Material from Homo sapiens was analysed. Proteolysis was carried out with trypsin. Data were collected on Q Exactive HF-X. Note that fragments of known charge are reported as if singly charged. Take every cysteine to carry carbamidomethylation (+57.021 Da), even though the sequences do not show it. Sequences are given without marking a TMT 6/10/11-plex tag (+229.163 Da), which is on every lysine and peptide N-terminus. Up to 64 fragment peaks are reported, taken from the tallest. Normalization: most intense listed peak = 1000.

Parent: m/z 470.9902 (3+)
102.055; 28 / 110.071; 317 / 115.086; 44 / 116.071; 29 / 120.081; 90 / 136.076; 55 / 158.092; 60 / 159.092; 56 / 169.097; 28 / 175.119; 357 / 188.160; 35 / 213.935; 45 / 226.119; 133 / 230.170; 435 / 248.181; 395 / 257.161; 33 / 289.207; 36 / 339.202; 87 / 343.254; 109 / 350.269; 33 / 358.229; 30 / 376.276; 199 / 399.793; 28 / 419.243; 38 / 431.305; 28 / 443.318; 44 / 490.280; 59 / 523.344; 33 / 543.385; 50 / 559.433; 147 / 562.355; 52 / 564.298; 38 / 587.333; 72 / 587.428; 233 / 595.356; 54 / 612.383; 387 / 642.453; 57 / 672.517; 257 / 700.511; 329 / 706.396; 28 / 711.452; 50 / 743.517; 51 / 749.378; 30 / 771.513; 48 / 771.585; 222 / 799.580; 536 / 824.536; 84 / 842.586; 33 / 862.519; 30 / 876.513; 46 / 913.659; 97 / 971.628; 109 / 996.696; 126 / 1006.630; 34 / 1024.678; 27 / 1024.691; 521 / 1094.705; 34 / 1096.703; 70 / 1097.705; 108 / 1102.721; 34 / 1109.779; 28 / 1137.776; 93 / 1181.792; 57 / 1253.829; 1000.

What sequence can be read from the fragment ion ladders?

A precursor at m/z 470.9902 with charge 3+ means a neutral mass of 1409.949 Da.

Starting from water plus a proton (19.018), the y series reads from the C-terminus:
y1 175.119: +156.101 = R
y 612.383: +437.264 = residues not identified by this step
y 711.452: +99.069 = V
y 824.536: +113.084 = L/I
Between the last y ion and the whole peptide (MH+): 586.42 = K(+229.16) with the terminal +229.16

b series, N-terminal residue first, counted from a proton (1.007):
b1 587.428: +586.421 = K(+229.16) with the terminal +229.16
b2 700.511: +113.083 = L/I
b3 799.580: +99.069 = V
b5 1024.691: +225.111 = possibly P + Q (order not shown)
b6 1137.776: +113.085 = L/I
Taking water and the last b ion from MH+ leaves 255.17 = possibly R + V (order not shown)

The complement of y 175.119 lies 99.07 from b 1137.776: V

Together the steps give KLV[gap 225.111]LVR, with each open stretch written as its mass. Any L could be I.

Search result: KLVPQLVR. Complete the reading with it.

The gap of 225.111 is PQ, calculated 225.111.
Whole peptide: calculated 1409.949 Da, measured 1409.949.

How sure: confident, 99%
Annotation:
b3	799.580
b5	1024.691
tag ion	230.170
y5	612.383
y1	175.119
b2	700.511
a2	672.517
b1	587.428
a3	771.585
a1	559.433
internal PQ	226.119
a5	996.696
b6	1137.776
internal PQL	339.202
y7	824.536
y1-17	158.092
y5-17	595.356
y6	711.452
y2-17	257.161
a6	1109.779